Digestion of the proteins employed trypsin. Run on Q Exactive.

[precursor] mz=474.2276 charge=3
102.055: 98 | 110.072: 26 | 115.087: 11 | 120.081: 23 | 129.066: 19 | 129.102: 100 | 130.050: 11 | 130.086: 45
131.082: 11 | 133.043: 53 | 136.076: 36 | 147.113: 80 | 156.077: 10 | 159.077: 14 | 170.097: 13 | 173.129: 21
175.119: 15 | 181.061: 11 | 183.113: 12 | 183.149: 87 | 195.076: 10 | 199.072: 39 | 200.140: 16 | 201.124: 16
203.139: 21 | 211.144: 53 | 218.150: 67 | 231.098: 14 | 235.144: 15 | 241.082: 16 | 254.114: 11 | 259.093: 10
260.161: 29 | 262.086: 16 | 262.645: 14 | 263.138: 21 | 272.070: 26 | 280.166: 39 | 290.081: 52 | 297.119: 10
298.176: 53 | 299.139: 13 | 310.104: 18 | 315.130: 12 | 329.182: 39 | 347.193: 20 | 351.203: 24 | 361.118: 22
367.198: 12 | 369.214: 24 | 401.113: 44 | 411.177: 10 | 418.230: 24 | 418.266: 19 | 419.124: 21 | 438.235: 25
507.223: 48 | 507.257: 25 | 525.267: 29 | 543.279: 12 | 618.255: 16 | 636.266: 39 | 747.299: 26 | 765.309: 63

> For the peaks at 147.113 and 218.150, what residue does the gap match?
The separation is 71.037, consistent with alanine (A) at residue mass 71.037.

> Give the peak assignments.
147.113 y1 | 218.150 y2 | 347.193 y3 | 507.223 y4 | 254.114 y4++ | 636.266 y5 | 765.309 y6 | 211.144 b2 | 298.176 b3 | 369.214 b4 | 543.279 b6 | 129.102 y1-H2O | 130.086 y1-NH3 | 200.140 y2-H2O | 201.124 y2-NH3 | 329.182 y3-H2O | 618.255 y5-H2O | 747.299 y6-H2O | 280.166 b3-H2O | 351.203 b4-H2O | 438.235 b5-H2O | 525.267 b6-H2O | 183.149 a2 | 131.082 internal SA-CO | 159.077 internal SA | 231.098 internal EE-CO | 241.082 internal EE-H2O | 259.093 internal EE | 262.086 internal EC(cam)-CO | 272.070 internal EC(cam)-H2O | 290.081 internal EC(cam) | 361.118 internal C(cam)EA | 401.113 internal EEC(cam)-H2O | 419.124 internal EEC(cam) | 102.055 immonium E | 133.043 immonium C(cam)

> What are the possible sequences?
PLSASSIEEC(cam)EAK (prob. 99%)

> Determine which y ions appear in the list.
y1, y2, y3, y4, y5 and y6.

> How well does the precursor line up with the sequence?
+4.1 ppm, based on a calculated m/z of 474.2257.